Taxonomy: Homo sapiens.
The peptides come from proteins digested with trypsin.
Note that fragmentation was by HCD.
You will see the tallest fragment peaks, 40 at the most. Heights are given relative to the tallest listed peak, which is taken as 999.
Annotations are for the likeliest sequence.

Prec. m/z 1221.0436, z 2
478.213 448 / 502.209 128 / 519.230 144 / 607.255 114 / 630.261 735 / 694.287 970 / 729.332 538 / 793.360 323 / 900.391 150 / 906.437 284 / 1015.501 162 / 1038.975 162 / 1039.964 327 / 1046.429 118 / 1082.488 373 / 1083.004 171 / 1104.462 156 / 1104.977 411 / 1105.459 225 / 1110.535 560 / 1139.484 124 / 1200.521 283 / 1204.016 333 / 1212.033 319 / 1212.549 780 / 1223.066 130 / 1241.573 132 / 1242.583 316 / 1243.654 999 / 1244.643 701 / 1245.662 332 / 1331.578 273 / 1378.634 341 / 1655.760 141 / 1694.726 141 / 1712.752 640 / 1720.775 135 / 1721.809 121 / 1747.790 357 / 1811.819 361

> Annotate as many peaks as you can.
y_4+ at 478.213, y_5+ at 607.255, y_6+ at 694.287, y_7+ at 793.360, y_8+ at 906.437, y_10+ at 1110.535, y_11+ at 1241.573, y_12+ at 1378.634, y_14+ at 1655.760, y_15+ at 1712.752, y_16+ at 1811.819, y_18++ at 1038.975, y_19++ at 1082.488, b_4+ at 502.209, b_5+ at 630.261, b_6+ at 729.332, b_8+ at 900.391, b_10+ at 1200.521, b_11+ at 1331.578, b_15+ at 1747.790, b_18++ at 1039.964, b_19++ at 1104.462, y_15-H2O+ at 1694.726, b_9-NH3+ at 1046.429, b_20-NH3++ at 1139.484, p-H2O++ at 1212.033, p-NH3++ at 1212.549

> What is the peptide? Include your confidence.
NYSHQVGNYHMGFLVSEDESK
Reliability: firm, 99%